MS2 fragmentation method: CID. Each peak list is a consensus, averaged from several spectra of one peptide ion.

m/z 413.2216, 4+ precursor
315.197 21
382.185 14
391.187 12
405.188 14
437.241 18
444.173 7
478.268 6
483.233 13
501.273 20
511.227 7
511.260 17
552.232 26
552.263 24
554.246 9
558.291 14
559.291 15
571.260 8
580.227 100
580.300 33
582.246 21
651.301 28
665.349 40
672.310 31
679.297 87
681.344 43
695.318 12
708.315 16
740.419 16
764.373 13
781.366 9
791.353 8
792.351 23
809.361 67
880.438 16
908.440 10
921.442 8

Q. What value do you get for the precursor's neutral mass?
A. The calculation (m/z − 1.00728) × 4 returns 1648.857 Da.

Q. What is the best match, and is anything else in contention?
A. TKPSEEHVIAGWAPK
Conf.: confident

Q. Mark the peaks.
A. 315.197 is y3, 405.188 is b7²⁺, 501.273 is y4, 511.260 is b9²⁺, 558.291 is y5, 580.227 is int. PSEEH, 672.310 is b6, 679.297 is int. PSEEHV, 695.318 is b13-NH3²⁺, 781.366 is a7, 791.353 is b7-H2O, 792.351 is b7-NH3, 809.361 is b7, 880.438 is a8, 908.440 is b8

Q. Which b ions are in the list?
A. b6, b7, b8 and b9.

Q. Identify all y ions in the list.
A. y3, y4 and y5.

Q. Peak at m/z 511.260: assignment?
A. What appears at m/z 511.260 is b9²⁺, namely the first 9 residues (TKPSEEHVI), charge 2+.